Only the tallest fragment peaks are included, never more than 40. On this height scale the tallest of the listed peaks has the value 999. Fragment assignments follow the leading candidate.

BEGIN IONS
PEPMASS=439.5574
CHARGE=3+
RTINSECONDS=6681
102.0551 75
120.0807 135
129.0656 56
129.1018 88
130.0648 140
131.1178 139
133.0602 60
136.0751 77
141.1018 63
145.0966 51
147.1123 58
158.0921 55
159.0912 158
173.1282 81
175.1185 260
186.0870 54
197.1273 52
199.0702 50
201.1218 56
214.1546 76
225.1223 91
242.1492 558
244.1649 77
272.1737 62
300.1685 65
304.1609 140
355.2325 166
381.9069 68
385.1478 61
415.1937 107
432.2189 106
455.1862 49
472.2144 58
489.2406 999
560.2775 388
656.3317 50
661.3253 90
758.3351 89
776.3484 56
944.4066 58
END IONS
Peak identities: y(1) = 175.12, y(2) = 304.16, y(3) = 432.22, y(4) = 489.24, y(5) = 560.28, y(6) = 661.33, y(7) = 776.35, b(2) = 242.15, b(3) = 355.23, b(5) = 656.33, y(1)-NH3 = 158.09, y(3)-NH3 = 415.19, y(4)-NH3 = 472.21, y(7)-H2O = 758.34, b(2)-NH3 = 225.12, a(2) = 214.15, internal AG = 129.07, internal GQ = 186.09, internal LW-CO = 272.17, internal LW = 300.17, imm E = 102.06, imm W = 159.09
Interpretation: LQLWDTAGQER, outside chance / LQIWDTAGQER, outside chance / IQIWDTAGQER, outside chance / IQLWDTAGQER, outside chance
The sequence fits with Ile and with Leu.
Measured neutral mass: 1315.650 Da

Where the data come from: The material is from Homo sapiens. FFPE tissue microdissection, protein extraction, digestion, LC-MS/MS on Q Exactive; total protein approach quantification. Experimental condition: material: colorectal tissue, microdissected cells (FFPE); clinical group: normal mucosa. Cleavage enzyme: trypsin. Fragmentation method: HCD.